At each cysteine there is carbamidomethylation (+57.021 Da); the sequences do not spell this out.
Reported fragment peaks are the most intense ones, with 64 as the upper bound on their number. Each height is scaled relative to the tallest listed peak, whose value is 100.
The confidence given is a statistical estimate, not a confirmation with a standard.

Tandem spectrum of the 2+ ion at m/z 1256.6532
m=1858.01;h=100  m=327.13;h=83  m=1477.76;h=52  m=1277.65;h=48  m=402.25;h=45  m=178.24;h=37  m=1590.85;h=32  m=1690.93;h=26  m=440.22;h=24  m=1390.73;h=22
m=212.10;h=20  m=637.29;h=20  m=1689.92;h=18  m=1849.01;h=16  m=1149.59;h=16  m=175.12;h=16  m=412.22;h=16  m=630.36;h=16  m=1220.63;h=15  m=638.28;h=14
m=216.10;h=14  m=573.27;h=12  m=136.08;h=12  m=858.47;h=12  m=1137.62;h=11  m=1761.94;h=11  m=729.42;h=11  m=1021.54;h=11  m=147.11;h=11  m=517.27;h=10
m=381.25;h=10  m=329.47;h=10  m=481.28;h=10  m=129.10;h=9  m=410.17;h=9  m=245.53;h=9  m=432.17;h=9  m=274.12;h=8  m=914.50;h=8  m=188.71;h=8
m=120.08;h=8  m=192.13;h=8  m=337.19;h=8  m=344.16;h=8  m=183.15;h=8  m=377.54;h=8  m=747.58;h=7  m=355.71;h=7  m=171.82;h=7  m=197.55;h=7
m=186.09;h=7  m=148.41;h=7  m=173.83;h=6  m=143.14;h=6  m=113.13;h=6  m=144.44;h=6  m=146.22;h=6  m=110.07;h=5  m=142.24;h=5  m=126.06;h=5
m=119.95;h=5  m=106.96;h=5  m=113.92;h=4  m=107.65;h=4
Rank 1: NTPNDLPGLLSLGAQYEVLDNLR
Match confidence: high, 99%
Alternative assignments: none in contention
Modifications: none
Formula: C110H178N30O37
Mass error: -2.0 ppm
Bonds covered: 14 of 22
Matched peaks:
m/z 175.12: y1
m/z 402.25: y3
m/z 517.27: y4
m/z 630.36: y5
m/z 729.42: y6
m/z 858.47: y7
m/z 1149.59: y9
m/z 1220.63: y10
m/z 1277.65: y11
m/z 1390.73: y12
m/z 1477.76: y13
m/z 1590.85: y14
m/z 1858.01: y17
m/z 216.10: b2
m/z 410.17: b4-NH3
m/z 637.29: b6-H2O
m/z 638.28: b6-NH3
m/z 212.10: internal PN
m/z 327.13: internal PND
m/z 381.25: internal LPGL
m/z 440.22: internal PNDL
m/z 136.08: imm. Y

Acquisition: This sample is of Prevotella intermedia ATCC 25611 = DSM 20706 origin. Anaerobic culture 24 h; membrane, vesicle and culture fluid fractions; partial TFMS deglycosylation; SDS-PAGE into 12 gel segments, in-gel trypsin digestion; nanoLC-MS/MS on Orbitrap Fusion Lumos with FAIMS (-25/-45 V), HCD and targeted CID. The protein sample was treated with trypsin for digestion. These spectra were measured on Orbitrap Fusion Lumos.